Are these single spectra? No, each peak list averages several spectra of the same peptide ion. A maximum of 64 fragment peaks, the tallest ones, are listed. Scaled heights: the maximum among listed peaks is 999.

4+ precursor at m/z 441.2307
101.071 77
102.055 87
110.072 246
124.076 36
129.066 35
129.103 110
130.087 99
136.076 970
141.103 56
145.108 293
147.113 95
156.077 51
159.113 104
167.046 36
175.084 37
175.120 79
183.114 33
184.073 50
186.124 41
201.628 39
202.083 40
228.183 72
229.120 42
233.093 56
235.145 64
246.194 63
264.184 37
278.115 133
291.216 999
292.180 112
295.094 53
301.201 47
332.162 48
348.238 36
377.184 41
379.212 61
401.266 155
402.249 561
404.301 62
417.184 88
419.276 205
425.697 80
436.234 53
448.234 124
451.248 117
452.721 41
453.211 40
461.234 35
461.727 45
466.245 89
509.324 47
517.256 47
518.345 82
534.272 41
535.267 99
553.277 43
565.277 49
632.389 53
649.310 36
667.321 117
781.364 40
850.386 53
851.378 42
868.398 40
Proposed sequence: (+144.10)-FSSSNNSVYNVQK(+144.10)
Conf.: confident, 99%
Mods: an iTRAQ 4-plex tag on the N-terminus and an iTRAQ 4-plex tag on K13
Formula: C71[13C]6H120N20[15N]2O25
Backbone bonds with an ion: 11 of 12
Annotation: 291.22 is y1+, 136.08 is Imm-Y, 402.25 is y2-NH3+, 145.11 is cleaved tag, 419.28 is y2+, 401.27 is y2-H2O+, 278.12 is int YN, 448.23 is b3-H2O+, 667.32 is b5+, 292.18 is b1+, 535.27 is b4-H2O+, 466.25 is b3+, 518.35 is y3+, 101.07 is Imm-Q, 379.21 is b2+, 850.39 is b7-H2O+, 632.39 is y4+, 184.07 is int SN-H2O, 553.28 is b4+, 851.38 is b7-NH3+, 377.18 is int VYN, 781.36 is b6+, 868.40 is b7+, 202.08 is int SN, 201.63 is y2-NH3++, 264.18 is a1+, 649.31 is b5-H2O+

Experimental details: In terms of species, the sample is from Plasmodium falciparum. The technique used to fragment the peptides was HCD.